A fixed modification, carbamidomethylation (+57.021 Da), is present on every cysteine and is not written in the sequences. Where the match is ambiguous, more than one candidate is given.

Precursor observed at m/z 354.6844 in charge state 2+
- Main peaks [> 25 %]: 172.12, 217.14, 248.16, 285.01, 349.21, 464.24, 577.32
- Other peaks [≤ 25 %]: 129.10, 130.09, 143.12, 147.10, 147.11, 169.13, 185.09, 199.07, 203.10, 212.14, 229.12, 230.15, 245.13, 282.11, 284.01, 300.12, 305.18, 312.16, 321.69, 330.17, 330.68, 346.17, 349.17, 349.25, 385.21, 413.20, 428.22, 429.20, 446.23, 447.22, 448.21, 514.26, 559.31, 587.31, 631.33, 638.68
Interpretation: MIDTTK (prob. 0.99)
Chemical formula: C29H53N7O11S; Error: +2.6 ppm; Backbone bonds with an ion: 5 of 5; Protein: Guanylate-binding protein 6 (GBP6, Q6ZN66); Precursor neutral mass: 707.354 Da; Order not fixed by the main ion series: none
Labelled peaks:
- a2, 217.14
- y4, 464.24
- y5, 577.32
- y3, 349.21
- y2, 248.16
- y1, 147.11
- y4-18, 446.23
- y1-18, 129.10
- y1-17, 130.09
- b2, 245.13
- y2-18, 230.15
- y5-18, 559.31
- int. ID, 229.12
- int. TT-18, 185.09
- int. IDT-18, 312.16
- int. TT, 203.10
- int. IDT, 330.17
- precursor-17^2, 346.17

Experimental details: Taxonomy: Homo sapiens. Digestion enzyme: trypsin. Acquired with HCD fragmentation.